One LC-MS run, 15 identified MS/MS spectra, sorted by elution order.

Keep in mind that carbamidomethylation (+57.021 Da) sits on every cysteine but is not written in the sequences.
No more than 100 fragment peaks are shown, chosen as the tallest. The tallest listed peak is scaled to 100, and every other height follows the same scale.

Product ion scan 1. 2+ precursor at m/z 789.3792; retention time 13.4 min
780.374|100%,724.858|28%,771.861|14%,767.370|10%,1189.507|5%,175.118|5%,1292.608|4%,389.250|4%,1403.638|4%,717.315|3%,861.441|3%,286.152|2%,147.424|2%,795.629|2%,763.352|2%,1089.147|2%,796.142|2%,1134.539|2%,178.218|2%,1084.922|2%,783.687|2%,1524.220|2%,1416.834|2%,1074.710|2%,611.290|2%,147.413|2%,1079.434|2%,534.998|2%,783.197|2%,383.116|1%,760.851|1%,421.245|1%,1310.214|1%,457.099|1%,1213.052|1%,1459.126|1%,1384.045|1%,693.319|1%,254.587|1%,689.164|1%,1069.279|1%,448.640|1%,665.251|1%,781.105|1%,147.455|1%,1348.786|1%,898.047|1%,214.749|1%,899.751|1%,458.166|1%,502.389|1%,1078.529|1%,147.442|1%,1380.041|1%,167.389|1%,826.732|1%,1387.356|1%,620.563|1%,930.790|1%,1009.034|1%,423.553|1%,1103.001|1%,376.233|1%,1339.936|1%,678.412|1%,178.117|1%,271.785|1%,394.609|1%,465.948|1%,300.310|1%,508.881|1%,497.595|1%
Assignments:
m/z 175.118: y1 +R
m/z 389.250: y3 +TL
m/z 861.441: y7
m/z 1134.539: y10 +GSE
m/z 1292.608: y12 +GT
m/z 724.858: y13²⁺ +R
m/z 286.152: b2 +ER
m/z 717.315: b7
m/z 1189.507: b11
m/z 1403.638: b13 +TL
m/z 693.319: b13-H2O²⁺
m/z 780.374: precursor-H2O²⁺
Possible identities:
1. ERGTGSETNQETLR, probability 90%
Matched intensity: 60%
Bond coverage: 6 of 13

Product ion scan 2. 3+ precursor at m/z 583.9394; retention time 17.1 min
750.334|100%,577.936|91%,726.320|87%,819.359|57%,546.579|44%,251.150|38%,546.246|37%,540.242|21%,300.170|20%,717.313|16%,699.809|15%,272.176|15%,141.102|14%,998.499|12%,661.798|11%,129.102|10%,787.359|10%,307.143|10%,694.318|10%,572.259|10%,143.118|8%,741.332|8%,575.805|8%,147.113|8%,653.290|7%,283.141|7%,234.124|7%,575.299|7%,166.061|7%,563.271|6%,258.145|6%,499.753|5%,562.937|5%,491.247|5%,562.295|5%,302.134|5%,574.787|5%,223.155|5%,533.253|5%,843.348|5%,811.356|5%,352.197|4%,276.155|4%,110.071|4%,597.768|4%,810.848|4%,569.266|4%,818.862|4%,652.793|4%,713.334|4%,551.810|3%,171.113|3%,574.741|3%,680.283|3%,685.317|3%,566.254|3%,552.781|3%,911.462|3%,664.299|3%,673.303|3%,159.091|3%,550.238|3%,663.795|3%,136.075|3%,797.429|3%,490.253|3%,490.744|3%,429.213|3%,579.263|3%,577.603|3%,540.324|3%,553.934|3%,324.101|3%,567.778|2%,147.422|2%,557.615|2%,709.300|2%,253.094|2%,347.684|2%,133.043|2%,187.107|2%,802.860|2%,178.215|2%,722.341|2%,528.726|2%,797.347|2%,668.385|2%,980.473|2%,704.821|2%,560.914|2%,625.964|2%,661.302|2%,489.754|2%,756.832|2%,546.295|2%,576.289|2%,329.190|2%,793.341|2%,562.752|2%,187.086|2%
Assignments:
m/z 147.113: y1 +K
m/z 307.143: y2 +C
m/z 528.726: y8²⁺
m/z 699.809: y11²⁺ +GER
m/z 750.334: y12²⁺ +T
m/z 818.862: y13²⁺ +H
m/z 546.246: y13³⁺
m/z 251.150: b2 +LH
m/z 352.197: b3 +T
m/z 347.684: b6²⁺ +GER
m/z 722.341: b12²⁺
m/z 129.102: y1-H2O
m/z 597.768: y9-H2O²⁺
m/z 741.332: y12-H2O²⁺
m/z 533.253: b9-H2O²⁺
m/z 663.795: b11-H2O²⁺
m/z 713.334: b12-H2O²⁺
m/z 793.341: b13-H2O²⁺
m/z 223.155: a2
m/z 577.936: precursor-H2O³⁺
m/z 110.071: imm(H)
m/z 133.043: imm(C(cam))
m/z 136.075: imm(Y)
m/z 546.579: y13³⁺ isotope
m/z 664.299: b11-H2O²⁺ isotope
Possible identities:
1. LHTGERPYECTVCK, probability 90%
Matched intensity: 45%
Bond coverage: 6 of 13

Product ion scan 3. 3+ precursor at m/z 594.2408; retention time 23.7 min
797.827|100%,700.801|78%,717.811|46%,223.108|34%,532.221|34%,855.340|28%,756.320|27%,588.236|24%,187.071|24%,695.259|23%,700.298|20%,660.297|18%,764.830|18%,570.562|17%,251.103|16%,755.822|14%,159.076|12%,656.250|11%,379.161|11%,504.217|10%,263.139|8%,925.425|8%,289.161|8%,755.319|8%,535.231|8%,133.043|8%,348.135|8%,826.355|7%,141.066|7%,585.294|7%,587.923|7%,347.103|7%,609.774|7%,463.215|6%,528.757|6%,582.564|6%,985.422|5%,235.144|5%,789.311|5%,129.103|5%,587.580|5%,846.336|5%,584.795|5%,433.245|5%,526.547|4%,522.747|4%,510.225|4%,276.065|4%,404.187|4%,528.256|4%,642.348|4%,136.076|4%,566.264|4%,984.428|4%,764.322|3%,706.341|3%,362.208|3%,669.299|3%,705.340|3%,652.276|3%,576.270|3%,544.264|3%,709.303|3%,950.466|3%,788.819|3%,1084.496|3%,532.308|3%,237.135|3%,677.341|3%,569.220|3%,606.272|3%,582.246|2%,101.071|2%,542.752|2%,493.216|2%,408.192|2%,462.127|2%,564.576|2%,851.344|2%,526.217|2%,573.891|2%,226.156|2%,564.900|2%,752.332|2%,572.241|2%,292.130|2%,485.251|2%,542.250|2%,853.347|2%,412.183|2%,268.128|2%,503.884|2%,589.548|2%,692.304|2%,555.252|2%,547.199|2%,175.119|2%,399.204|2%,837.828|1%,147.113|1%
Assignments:
m/z 147.113: y1 +K
m/z 408.192: y3 +CT
m/z 669.299: y5 +NF
m/z 399.204: y6²⁺ +K
m/z 609.774: y9²⁺ +CFN
m/z 660.297: y10²⁺ +T
m/z 717.811: y11²⁺ +D
m/z 797.827: y12²⁺ +C
m/z 532.221: y12³⁺
m/z 855.340: y13²⁺ +D
m/z 570.562: y13³⁺
m/z 187.071: b2 +AD
m/z 347.103: b3 +C
m/z 462.127: b4 +D
m/z 129.103: y1-H2O
m/z 652.276: y5-NH3
m/z 709.303: y11-NH3²⁺
m/z 788.819: y12-H2O²⁺
m/z 789.311: y12-NH3²⁺
m/z 846.336: y13-H2O²⁺
m/z 159.076: a2
m/z 588.236: precursor-H2O³⁺
m/z 133.043: imm(C(cam))
Possible identities:
1. ADCDTCFNKNFCTK, probability 99%
Matched intensity: 41%
Bond coverage: 9 of 13
Likely co-fragmented peptide: SYQPKYCGVCMDNR, 3+, precursor 593.25. Ions: y1 175.119, b2 251.103, y2 289.161, b3 379.161, y3 404.187, y4 535.231, y5 695.259, b8 984.428

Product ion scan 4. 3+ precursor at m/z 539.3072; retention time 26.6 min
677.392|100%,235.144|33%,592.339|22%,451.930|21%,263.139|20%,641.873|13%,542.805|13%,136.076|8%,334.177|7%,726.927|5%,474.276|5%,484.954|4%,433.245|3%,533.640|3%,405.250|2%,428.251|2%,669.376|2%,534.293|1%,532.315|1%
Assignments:
m/z 474.276: y8²⁺
m/z 542.805: y9²⁺ +H
m/z 592.339: y10²⁺ +V
m/z 641.873: y11²⁺ +V
m/z 428.251: y11³⁺
m/z 677.392: y12²⁺ +A
m/z 451.930: y12³⁺
m/z 726.927: y13²⁺ +V
m/z 484.954: y13³⁺
m/z 263.139: b2 +YV
m/z 334.177: b3 +A
m/z 433.245: b4 +V
m/z 532.315: b5 +V
m/z 669.376: b6 +H
m/z 534.293: y9-NH3²⁺
m/z 235.144: a2
m/z 405.250: a4
m/z 136.076: imm(Y)
Possible identities:
1. YVAVVHPLRAATYR, probability 90%
Matched intensity: 99%
Bond coverage: 6 of 13

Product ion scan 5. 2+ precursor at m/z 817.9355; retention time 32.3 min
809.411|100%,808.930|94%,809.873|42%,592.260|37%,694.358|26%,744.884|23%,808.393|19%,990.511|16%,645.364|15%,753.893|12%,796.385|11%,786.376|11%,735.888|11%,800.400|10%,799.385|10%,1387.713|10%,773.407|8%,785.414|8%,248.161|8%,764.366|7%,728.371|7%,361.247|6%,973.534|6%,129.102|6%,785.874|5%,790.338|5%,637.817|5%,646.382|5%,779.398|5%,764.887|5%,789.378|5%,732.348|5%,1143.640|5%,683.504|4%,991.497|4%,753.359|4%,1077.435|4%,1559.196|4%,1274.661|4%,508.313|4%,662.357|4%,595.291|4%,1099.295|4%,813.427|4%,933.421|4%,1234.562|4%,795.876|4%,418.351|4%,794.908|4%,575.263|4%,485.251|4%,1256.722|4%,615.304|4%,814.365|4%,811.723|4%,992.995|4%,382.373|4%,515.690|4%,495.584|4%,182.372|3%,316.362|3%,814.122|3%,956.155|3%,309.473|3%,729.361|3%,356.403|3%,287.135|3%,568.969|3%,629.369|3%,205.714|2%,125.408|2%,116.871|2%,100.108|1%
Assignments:
m/z 248.161: y2 +TK
m/z 361.247: y3 +L
m/z 508.313: y4 +F
m/z 645.364: y5 +H
m/z 973.534: y8 +GRD
m/z 1143.640: y10 +GI
m/z 1256.722: y11 +L
m/z 662.357: b6
m/z 990.511: b9 +GRD
m/z 637.817: b11²⁺ +HF
m/z 1387.713: b12 +L
m/z 694.358: b12²⁺
m/z 744.884: b13²⁺ +T
m/z 129.102: y1-H2O
m/z 735.888: b13-H2O²⁺
m/z 808.930: precursor-H2O²⁺
m/z 809.411: precursor-NH3²⁺
Possible identities:
1. SYQLGIGRDHFLTK, probability 99%
Matched intensity: 50%
Bond coverage: 8 of 13

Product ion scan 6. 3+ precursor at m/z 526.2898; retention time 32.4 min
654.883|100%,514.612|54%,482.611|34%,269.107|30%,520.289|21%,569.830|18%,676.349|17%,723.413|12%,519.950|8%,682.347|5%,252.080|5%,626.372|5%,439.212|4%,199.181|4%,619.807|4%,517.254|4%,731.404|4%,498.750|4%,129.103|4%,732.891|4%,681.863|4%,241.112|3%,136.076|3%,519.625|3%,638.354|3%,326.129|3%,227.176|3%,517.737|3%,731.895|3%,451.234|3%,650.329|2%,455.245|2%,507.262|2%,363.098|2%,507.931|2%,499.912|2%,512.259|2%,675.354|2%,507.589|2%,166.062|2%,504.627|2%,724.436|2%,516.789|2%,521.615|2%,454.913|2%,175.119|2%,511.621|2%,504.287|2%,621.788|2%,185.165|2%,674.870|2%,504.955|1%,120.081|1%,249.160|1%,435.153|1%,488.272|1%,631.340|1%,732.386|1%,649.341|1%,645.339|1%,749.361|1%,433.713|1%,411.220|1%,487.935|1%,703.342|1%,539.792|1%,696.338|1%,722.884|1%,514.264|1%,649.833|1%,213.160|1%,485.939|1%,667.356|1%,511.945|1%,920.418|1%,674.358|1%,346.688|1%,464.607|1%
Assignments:
m/z 175.119: y1 +R
m/z 569.830: y10²⁺
m/z 626.372: y11²⁺ +L
m/z 654.883: y12²⁺ +G
m/z 723.413: y13²⁺ +H
m/z 482.611: y13³⁺
m/z 269.107: b2 +MH
m/z 326.129: b3 +G
m/z 439.212: b4 +L
m/z 346.688: b6²⁺ +PR
m/z 645.339: b12²⁺
m/z 674.358: b6-H2O
m/z 514.264: b10-H2O²⁺
m/z 241.112: a2
m/z 411.220: a4
m/z 520.289: precursor-H2O³⁺
m/z 199.181: int LL-CO
m/z 227.176: int LL
Possible identities:
1. MHGLPRPGAQMLLR, probability 99%
Matched intensity: 55%
Bond coverage: 7 of 13

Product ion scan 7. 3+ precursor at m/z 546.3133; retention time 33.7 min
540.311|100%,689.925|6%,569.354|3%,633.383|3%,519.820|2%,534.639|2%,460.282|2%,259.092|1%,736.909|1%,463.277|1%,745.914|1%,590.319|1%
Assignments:
m/z 463.277: y8²⁺
m/z 519.820: y9²⁺ +L
m/z 569.354: y10²⁺ +V
m/z 633.383: y11²⁺ +Q
m/z 689.925: y12²⁺ +L
m/z 460.282: y12³⁺
m/z 259.092: b2 +EE
m/z 745.914: b13²⁺
m/z 736.909: b13-H2O²⁺
m/z 540.311: precursor-H2O³⁺
Possible identities:
1. EELQVLSKHLAIEK, probability 99%
Matched intensity: 97%
Bond coverage: 6 of 13

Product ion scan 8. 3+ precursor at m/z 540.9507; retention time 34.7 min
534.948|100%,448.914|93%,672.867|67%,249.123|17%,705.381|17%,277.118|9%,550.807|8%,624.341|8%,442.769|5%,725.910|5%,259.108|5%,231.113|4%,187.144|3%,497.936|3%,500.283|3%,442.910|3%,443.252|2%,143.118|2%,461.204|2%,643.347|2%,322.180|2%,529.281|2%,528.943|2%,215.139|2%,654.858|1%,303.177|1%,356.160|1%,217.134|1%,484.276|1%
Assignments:
m/z 303.177: y3 +AGR
m/z 643.347: y6 +PKD
m/z 322.180: y6²⁺
m/z 442.769: y8²⁺ +LK
m/z 500.283: y9²⁺ +D
m/z 550.807: y10²⁺ +T
m/z 624.341: y11²⁺ +F
m/z 672.867: y12²⁺ +P
m/z 448.914: y12³⁺
m/z 497.936: y13³⁺ +F
m/z 277.118: b2 +EF
m/z 259.108: b2-H2O
m/z 356.160: b3-H2O
m/z 249.123: a2
m/z 534.948: precursor-H2O³⁺
m/z 461.204: int PFTD
Possible identities:
1. EFPFTDLKPKDAGR, probability 99%
Matched intensity: 88%
Bond coverage: 8 of 13

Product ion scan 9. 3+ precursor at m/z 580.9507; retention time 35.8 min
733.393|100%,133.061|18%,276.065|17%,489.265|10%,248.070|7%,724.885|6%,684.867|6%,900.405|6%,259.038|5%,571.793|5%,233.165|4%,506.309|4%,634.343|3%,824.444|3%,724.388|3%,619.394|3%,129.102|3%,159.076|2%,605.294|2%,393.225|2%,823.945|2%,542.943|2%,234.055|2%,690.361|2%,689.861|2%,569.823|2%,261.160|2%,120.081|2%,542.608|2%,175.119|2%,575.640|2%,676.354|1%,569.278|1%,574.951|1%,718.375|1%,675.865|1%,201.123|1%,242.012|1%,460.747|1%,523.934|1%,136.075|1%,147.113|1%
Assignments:
m/z 175.119: y1 +R
m/z 393.225: y3 +FA
m/z 506.309: y4 +I
m/z 619.394: y5 +I
m/z 569.823: y9²⁺
m/z 634.343: y10²⁺ +E
m/z 684.867: y11²⁺ +T
m/z 733.393: y12²⁺ +P
m/z 489.265: y12³⁺
m/z 542.608: y13³⁺ +C
m/z 276.065: b2 +DC
m/z 675.865: y11-H2O²⁺
m/z 676.354: y11-NH3²⁺
m/z 724.388: y12-H2O²⁺
m/z 724.885: y12-NH3²⁺
m/z 248.070: a2
m/z 574.951: precursor-H2O³⁺
m/z 233.165: int IF-CO
m/z 261.160: int IF
m/z 120.081: imm(F)
m/z 136.075: imm(Y)
m/z 542.943: y13³⁺ isotope
Possible identities:
1. DCPTENYNKIIFAR, probability 99%
Matched intensity: 75%
Bond coverage: 9 of 13

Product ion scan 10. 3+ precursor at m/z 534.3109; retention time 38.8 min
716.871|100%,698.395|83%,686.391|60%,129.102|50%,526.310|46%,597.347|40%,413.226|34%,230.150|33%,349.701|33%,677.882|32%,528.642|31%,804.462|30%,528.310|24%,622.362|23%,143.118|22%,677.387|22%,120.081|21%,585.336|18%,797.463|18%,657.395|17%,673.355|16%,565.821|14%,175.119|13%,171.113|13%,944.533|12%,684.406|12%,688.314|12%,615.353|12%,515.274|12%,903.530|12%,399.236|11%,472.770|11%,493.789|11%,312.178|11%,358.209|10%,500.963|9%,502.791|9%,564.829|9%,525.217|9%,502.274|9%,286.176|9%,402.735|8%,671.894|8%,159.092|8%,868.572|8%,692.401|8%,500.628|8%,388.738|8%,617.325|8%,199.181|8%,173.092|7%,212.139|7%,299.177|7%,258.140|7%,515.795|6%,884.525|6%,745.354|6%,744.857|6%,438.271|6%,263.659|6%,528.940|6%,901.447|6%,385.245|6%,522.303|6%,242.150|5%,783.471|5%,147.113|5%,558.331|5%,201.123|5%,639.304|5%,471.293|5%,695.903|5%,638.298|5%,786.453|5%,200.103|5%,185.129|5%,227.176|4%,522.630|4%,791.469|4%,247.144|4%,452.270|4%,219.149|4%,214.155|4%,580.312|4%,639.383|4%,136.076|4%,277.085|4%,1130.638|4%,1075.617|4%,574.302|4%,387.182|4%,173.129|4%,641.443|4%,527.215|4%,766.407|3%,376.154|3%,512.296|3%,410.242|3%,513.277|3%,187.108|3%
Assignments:
m/z 175.119: y1 +R
m/z 312.178: y2 +H
m/z 413.226: y3 +T
m/z 526.310: y4 +L
m/z 263.659: y4²⁺
m/z 597.347: y5 +A
m/z 299.177: y5²⁺
m/z 698.395: y6 +T
m/z 349.701: y6²⁺
m/z 797.463: y7 +V
m/z 399.236: y7²⁺
m/z 944.533: y8 +F
m/z 472.770: y8²⁺
m/z 522.303: y9²⁺ +V
m/z 1130.638: y10 +S
m/z 565.821: y10²⁺
m/z 622.362: y11²⁺ +L
m/z 686.391: y12²⁺ +Q
m/z 500.628: y13³⁺ +K
m/z 230.150: b2 +TK
m/z 358.209: b3 +Q
m/z 471.293: b4 +L
m/z 558.331: b5 +S
m/z 657.395: b6 +V
m/z 804.462: b7 +F
m/z 402.735: b7²⁺
m/z 903.530: b8 +V
m/z 452.270: b8²⁺
m/z 502.791: b9²⁺ +T
m/z 1075.617: b10 +A
m/z 677.387: y12-H2O²⁺
m/z 677.882: y12-NH3²⁺
m/z 212.139: b2-H2O
m/z 639.383: b6-H2O
m/z 786.453: b7-H2O
m/z 493.789: b9-H2O²⁺
m/z 528.310: precursor-H2O³⁺
m/z 173.092: int TA
m/z 173.129: int LS-CO
m/z 185.129: int AL
m/z 187.108: int SV
m/z 201.123: int LS
m/z 214.155: int QL-CO
m/z 219.149: int VF-CO
m/z 242.150: int QL
m/z 247.144: int VF
m/z 286.176: int TAL
m/z 385.245: int VTAL
m/z 120.081: imm(F)
m/z 500.963: y13³⁺ isotope
m/z 528.642: precursor-H2O³⁺ isotope
Possible identities:
1. TKQLSVFVTALTHR, probability 99%
Matched intensity: 62%
Bond coverage: 13 of 13

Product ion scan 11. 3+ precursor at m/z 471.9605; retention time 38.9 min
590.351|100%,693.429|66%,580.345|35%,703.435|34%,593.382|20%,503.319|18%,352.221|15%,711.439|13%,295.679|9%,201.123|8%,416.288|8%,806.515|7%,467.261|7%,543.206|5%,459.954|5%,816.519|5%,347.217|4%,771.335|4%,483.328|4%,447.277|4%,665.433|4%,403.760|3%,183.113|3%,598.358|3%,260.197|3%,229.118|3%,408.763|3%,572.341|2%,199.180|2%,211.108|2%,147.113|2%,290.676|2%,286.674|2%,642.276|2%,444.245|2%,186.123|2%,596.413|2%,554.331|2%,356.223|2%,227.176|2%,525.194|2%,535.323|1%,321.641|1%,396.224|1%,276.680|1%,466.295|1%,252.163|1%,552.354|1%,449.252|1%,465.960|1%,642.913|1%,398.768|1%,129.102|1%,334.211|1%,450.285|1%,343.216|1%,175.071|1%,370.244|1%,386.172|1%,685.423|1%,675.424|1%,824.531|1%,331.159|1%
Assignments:
m/z 147.113: y1 +K
m/z 260.197: y2 +L
m/z 416.288: y4 +GV
m/z 503.319: y5 +S
m/z 252.163: y5²⁺
m/z 590.351: y6 +S
m/z 295.679: y6²⁺
m/z 703.435: y7 +I
m/z 352.221: y7²⁺
m/z 816.519: y8 +L
m/z 408.763: y8²⁺
m/z 593.382: y12²⁺
m/z 642.913: y13²⁺ +V
m/z 229.118: b2 +EV
m/z 598.358: b6
m/z 711.439: b7 +L
m/z 356.223: b7²⁺
m/z 824.531: b8 +I
m/z 129.102: y1-H2O
m/z 572.341: y6-H2O
m/z 286.674: y6-H2O²⁺
m/z 685.423: y7-H2O
m/z 343.216: y7-H2O²⁺
m/z 211.108: b2-H2O
m/z 396.224: b4-H2O
m/z 467.261: b5-H2O
m/z 580.345: b6-H2O
m/z 290.676: b6-H2O²⁺
m/z 693.429: b7-H2O
m/z 347.217: b7-H2O²⁺
m/z 806.515: b8-H2O
m/z 403.760: b8-H2O²⁺
m/z 447.277: b9-H2O²⁺
m/z 201.123: a2
m/z 465.960: precursor-H2O³⁺
m/z 175.071: int SS
m/z 186.123: int GK
m/z 199.180: int LL-CO
m/z 227.176: int LL
m/z 331.159: int SSGV
m/z 370.244: int GKAL
m/z 466.295: precursor-H2O³⁺ isotope
Possible identities:
1. EVGKALLISSGVLK, probability 99%
Matched intensity: 90%
Bond coverage: 9 of 13

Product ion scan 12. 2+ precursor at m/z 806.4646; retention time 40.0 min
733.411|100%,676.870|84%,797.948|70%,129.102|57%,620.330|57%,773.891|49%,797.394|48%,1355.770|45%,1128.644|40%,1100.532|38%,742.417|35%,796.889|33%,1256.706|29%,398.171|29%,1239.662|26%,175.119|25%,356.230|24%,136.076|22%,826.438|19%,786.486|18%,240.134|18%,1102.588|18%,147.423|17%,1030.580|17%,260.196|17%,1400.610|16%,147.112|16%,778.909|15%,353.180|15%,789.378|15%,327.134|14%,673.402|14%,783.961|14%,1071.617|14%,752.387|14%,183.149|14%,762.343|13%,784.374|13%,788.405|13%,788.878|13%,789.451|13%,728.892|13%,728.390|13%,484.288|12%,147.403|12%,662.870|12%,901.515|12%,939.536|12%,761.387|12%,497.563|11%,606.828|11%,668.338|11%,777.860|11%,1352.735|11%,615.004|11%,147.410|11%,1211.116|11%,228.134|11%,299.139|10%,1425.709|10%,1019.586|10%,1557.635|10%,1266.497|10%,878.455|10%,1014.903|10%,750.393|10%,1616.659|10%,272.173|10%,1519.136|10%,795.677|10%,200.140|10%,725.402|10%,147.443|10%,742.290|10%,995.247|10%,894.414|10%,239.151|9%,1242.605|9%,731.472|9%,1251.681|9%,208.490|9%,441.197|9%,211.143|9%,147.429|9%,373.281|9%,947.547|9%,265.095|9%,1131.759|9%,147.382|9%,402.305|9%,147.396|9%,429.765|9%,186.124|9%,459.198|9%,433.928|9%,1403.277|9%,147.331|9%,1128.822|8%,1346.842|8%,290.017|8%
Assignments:
m/z 147.112: y1 +K
m/z 260.196: y2 +L
m/z 373.281: y3 +L
m/z 673.402: y5 +YH
m/z 786.486: y6 +I
m/z 901.515: y7 +D
m/z 1071.617: y9 +GI
m/z 1128.644: y10 +G
m/z 1256.706: y11 +Q
m/z 1355.770: y12 +V
m/z 742.417: y13²⁺ +Q
m/z 356.230: b3 +KQV
m/z 484.288: b4 +Q
m/z 826.438: b8
m/z 939.536: b9 +I
m/z 1102.588: b10 +Y
m/z 1239.662: b11 +H
m/z 620.330: b11²⁺
m/z 1352.735: b12 +L
m/z 676.870: b12²⁺
m/z 733.411: b13²⁺ +L
m/z 129.102: y1-H2O
m/z 239.151: b2-H2O
m/z 240.134: b2-NH3
m/z 797.948: precursor-NH3²⁺
m/z 200.140: int QV-CO
m/z 228.134: int QV
m/z 136.076: imm(Y)
Possible identities:
1. KQVQGGIDIYHLLK, probability 99%
Matched intensity: 46%
Bond coverage: 12 of 13

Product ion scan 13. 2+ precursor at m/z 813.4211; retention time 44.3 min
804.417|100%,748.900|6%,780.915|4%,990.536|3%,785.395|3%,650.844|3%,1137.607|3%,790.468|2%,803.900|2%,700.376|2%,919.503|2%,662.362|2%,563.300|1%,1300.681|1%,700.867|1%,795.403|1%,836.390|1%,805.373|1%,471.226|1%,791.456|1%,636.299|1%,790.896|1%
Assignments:
m/z 563.300: y5
m/z 662.362: y6 +V
m/z 790.468: y7 +K
m/z 919.503: y8 +E
m/z 990.536: y9 +A
m/z 1137.607: y10 +F
m/z 1300.681: y11 +Y
m/z 650.844: y11²⁺
m/z 700.376: y12²⁺ +V
m/z 748.900: y13²⁺ +P
m/z 636.299: b5
m/z 836.390: b7 +AE
m/z 471.226: b4-H2O
m/z 804.417: precursor-H2O²⁺
Possible identities:
1. EPVYFAEKVMSLGR, probability 99%
Matched intensity: 90%
Bond coverage: 9 of 13

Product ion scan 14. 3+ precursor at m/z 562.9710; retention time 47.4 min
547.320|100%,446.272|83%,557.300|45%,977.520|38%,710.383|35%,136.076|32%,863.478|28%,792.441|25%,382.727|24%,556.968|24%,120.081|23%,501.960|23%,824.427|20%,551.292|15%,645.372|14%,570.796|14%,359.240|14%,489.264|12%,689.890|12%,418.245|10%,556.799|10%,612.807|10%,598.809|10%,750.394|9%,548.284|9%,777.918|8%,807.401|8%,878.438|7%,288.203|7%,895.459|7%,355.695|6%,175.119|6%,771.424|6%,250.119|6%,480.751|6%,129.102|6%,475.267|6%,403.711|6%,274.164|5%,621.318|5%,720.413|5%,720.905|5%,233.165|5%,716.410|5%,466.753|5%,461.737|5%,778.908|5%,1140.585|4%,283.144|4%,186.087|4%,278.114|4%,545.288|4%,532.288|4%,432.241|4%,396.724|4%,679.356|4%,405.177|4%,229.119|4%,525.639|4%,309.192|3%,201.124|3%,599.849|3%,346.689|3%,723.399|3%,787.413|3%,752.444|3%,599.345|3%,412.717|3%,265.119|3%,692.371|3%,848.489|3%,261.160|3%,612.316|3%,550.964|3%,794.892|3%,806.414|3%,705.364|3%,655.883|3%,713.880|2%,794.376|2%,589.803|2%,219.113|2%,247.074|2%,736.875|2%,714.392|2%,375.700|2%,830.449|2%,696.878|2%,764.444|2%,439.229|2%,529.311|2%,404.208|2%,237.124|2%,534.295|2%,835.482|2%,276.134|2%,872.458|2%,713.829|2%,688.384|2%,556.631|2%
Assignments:
m/z 175.119: y1 +R
m/z 288.203: y2 +L
m/z 359.240: y3 +A
m/z 446.272: y4 +S
m/z 547.320: y5 +T
m/z 274.164: y5²⁺
m/z 710.383: y6 +Y
m/z 355.695: y6²⁺
m/z 824.427: y7 +N
m/z 412.717: y7²⁺
m/z 895.459: y8 +A
m/z 713.880: y12²⁺
m/z 787.413: y13²⁺ +F
m/z 261.160: b2 +LF
m/z 532.288: b4 +RD
m/z 645.372: b5 +L
m/z 792.441: b6 +F
m/z 396.724: b6²⁺
m/z 863.478: b7 +A
m/z 432.241: b7²⁺
m/z 977.520: b8 +N
m/z 489.264: b8²⁺
m/z 1140.585: b9 +Y
m/z 570.796: b9²⁺
m/z 621.318: b10²⁺ +T
m/z 529.311: y5-H2O
m/z 692.371: y6-H2O
m/z 346.689: y6-H2O²⁺
m/z 806.414: y7-H2O
m/z 807.401: y7-NH3
m/z 403.711: y7-H2O²⁺
m/z 404.208: y7-NH3²⁺
m/z 878.438: y8-NH3
m/z 439.229: y8-H2O²⁺
m/z 705.364: y12-NH3²⁺
m/z 480.751: b8-NH3²⁺
m/z 612.316: b10-H2O²⁺
m/z 612.807: b10-NH3²⁺
m/z 233.165: a2
m/z 764.444: a6
m/z 835.482: a7
m/z 556.968: precursor-H2O³⁺
m/z 557.300: precursor-NH3³⁺
m/z 186.087: int AN
m/z 201.124: int DL-CO
m/z 219.113: int FA
m/z 229.119: int DL
m/z 237.124: int YT-CO
m/z 250.119: int NY-CO
m/z 265.119: int YT
m/z 278.114: int NY
m/z 120.081: imm(F)
m/z 136.076: imm(Y)
Possible identities:
1. LFRDLFANYTSALR, probability 99%
Matched intensity: 72%
Bond coverage: 12 of 13

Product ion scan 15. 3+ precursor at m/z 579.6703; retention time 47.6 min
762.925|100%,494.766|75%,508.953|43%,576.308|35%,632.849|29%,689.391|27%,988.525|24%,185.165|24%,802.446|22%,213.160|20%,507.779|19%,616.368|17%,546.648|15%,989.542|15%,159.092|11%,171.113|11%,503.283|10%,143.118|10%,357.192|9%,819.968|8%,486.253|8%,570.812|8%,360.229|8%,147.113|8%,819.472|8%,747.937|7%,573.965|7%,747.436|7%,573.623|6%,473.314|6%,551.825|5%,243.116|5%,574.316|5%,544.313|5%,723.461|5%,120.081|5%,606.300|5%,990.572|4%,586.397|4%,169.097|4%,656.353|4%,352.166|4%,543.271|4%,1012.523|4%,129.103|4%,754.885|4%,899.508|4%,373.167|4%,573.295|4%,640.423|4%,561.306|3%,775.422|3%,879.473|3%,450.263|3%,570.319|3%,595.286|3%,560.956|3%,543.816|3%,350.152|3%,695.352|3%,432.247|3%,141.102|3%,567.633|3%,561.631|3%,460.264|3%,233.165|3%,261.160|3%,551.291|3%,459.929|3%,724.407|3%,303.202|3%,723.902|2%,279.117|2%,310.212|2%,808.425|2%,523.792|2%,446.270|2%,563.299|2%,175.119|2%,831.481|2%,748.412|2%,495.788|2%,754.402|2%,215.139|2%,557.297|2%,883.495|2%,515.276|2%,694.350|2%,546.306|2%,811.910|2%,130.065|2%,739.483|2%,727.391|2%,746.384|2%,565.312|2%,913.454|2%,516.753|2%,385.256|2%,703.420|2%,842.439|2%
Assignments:
m/z 175.119: y1 +R
m/z 446.270: y4 +LGT
m/z 507.779: y8²⁺
m/z 576.308: y9²⁺ +H
m/z 632.849: y10²⁺ +L
m/z 689.391: y11²⁺ +L
m/z 459.929: y11³⁺
m/z 762.925: y12²⁺ +F
m/z 508.953: y12³⁺
m/z 819.472: y13²⁺ +L
m/z 546.648: y13³⁺
m/z 213.160: b2 +VL
m/z 360.229: b3 +F
m/z 473.314: b4 +L
m/z 586.397: b5 +L
m/z 723.461: b6 +H
m/z 185.165: a2
m/z 357.192: int WLG
m/z 120.081: imm(F)
m/z 159.092: imm(W)
m/z 460.264: y11³⁺ isotope
m/z 819.968: y13²⁺ isotope
Possible identities:
1. VLFLLHPERWLGTR, probability 99%
Matched intensity: 48%
Bond coverage: 8 of 13

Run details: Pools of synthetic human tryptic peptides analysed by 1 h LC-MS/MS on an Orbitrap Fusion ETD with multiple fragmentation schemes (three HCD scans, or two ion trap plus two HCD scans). Fragmentation = HCD. Source: synthetic peptides.